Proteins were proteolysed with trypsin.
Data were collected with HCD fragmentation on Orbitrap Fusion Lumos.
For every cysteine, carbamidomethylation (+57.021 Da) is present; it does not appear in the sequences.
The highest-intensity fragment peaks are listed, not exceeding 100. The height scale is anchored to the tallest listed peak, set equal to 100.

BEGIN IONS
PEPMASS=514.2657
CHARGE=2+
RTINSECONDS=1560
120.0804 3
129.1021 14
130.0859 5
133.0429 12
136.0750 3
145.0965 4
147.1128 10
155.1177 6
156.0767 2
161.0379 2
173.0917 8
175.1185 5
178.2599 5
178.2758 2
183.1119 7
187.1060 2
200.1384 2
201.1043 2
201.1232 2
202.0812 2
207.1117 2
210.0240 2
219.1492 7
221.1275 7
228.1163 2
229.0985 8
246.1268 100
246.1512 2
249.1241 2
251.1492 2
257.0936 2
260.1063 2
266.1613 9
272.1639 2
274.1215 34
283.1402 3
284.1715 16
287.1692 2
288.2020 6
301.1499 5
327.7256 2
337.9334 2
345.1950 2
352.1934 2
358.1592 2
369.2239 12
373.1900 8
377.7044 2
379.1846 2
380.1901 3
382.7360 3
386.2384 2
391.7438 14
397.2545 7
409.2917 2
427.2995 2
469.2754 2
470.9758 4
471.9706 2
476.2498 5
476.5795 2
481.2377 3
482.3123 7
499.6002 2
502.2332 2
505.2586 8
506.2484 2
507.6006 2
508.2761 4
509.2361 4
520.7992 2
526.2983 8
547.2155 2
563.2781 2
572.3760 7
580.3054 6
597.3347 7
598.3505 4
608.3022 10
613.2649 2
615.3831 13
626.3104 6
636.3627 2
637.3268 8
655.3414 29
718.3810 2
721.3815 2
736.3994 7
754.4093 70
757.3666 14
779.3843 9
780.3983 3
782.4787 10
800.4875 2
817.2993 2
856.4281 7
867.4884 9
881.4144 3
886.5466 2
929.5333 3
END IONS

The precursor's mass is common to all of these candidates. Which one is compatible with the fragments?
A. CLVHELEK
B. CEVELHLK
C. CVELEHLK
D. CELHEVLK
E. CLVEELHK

(E)
Series b and y, matched ions: 8 for A, 4 for B, 7 for C, 3 for D and 12 for E.

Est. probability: 0.99
Interpreted peaks: 147.1128 is y1, 284.1715 is y2, 397.2545 is y3, 526.2983 is y4, 655.3414 is y5, 754.4093 is y6, 377.7044 is y6++, 867.4884 is y7, 274.1215 is b2, 373.1900 is b3, 502.2332 is b4, 881.4144 is b7, 129.1021 is y1-H2O, 130.0859 is y1-NH3, 266.1613 is y2-H2O, 637.3268 is y5-H2O, 736.3994 is y6-H2O, 613.2649 is b5-H2O, 133.0429 is a1, 246.1268 is a2, 345.1950 is a3, 505.2586 is p-H2O++, 251.1492 is internal LH, 358.1592 is internal VEE, 380.1901 is internal ELH, 509.2361 is internal EELH
Probably co-isolated: TAVCDIPPR (2+, m/z 514.76): 173.0917 is b2, 175.1185 is y1, 369.2239 is y3, 547.2155 is b5, 597.3347 is y5, 757.3666 is y6, 856.4281 is y7